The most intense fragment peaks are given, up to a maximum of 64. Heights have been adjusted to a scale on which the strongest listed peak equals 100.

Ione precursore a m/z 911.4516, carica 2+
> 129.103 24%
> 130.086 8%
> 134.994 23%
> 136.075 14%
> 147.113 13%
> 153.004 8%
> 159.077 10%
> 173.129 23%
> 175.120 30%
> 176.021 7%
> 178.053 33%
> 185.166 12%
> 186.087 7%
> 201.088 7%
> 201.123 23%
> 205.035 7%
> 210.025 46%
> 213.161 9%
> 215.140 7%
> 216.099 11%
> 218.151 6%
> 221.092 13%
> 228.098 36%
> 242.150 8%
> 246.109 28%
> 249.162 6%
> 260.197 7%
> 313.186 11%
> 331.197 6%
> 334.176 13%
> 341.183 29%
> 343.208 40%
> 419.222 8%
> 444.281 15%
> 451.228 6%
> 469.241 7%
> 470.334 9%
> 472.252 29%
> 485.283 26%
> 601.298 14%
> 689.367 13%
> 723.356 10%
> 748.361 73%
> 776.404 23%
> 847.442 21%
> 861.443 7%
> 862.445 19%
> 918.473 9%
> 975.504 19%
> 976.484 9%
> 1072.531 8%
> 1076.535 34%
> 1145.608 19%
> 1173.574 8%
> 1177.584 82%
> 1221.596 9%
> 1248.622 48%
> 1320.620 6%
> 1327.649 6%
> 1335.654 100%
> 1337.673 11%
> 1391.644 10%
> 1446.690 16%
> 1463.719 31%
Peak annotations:
mz,ion
1335.654,y(12)
1177.584,y(10)
748.361,y(6)
1248.622,y(11)
343.208,y(3)
228.098,b(3)-H2O
1076.535,y(9)
1463.719,y(13)
175.120,y(1)
472.252,y(4)
341.183,b(4)-H2O
246.109,b(3)
173.129,int. SI-CO
201.123,int. SI
975.504,y(8)
1446.690,y(13)-NH3
601.298,y(5)
216.099,int. QS
723.356,y(13)-H2O++
159.077,b(2)
1221.596,b(12)
242.150,int. IQ
861.443,y(7)
469.241,b(5)-H2O
Plausible peptides:
1) SASIQSATTNIFEEPAR, confident, 99%
Precursor error: -1.0 ppm | Share of listed intensity explained: 58% | Backbone bonds with an ion: 14 of 16 | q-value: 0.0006 | Taxon: Saccharomyces cerevisiae

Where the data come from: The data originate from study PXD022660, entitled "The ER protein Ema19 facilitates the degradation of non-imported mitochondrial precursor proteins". The study's record names Chlamydomonas reinhardtii and Saccharomyces cerevisiae. Sample details: material: cell lysate; medium: full medium with 2% glucose; extract: GFP-Trap co-immunoprecipitation, on-bead tryptic digest. The digestion used trypsin. Instrument: Q Exactive HF. The software merged each recognised isotope cluster into one peak at charge 1.